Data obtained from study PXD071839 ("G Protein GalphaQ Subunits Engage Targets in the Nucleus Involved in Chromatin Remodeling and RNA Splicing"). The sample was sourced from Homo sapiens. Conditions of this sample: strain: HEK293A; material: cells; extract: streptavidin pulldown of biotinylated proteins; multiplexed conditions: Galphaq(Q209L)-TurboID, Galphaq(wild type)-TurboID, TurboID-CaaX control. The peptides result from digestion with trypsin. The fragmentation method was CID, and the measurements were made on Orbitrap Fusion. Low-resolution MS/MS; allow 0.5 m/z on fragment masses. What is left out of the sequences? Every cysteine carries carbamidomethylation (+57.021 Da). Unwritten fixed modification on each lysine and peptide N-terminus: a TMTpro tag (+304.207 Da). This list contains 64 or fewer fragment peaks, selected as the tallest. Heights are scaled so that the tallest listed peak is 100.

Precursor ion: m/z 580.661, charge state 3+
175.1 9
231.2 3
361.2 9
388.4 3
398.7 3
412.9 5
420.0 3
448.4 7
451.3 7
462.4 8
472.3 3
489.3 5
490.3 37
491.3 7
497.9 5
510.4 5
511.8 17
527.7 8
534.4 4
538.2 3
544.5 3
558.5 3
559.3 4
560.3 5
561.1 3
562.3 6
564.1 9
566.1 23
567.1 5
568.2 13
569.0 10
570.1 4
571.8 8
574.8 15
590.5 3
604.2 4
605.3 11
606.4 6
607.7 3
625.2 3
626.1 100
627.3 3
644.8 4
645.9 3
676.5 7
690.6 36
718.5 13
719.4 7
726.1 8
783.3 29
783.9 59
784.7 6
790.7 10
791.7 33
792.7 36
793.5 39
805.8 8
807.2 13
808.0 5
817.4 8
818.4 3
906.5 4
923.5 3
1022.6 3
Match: RVTYVVLDEADR, secure
Calculated mass: 1738.9538 Da | Precursor neutral mass: 1738.961 Da
Annotated peaks:
y1	175.1
b1++	231.2
y3	361.2
b4++	412.9
b5++	462.4
y4-H2O	472.3
y4	490.3
y4 iso1	491.3
b6++	511.8
b2	560.3
b7++	568.2
parent-H2O+++	574.8
y5	605.3
b8++	626.1
b9++	690.6
y6	718.5
y6 iso1	719.4
b10++	726.1
b11++	783.9
y7	817.4
y7 iso1	818.4
b5-NH3	906.5
b5	923.5
b6	1022.6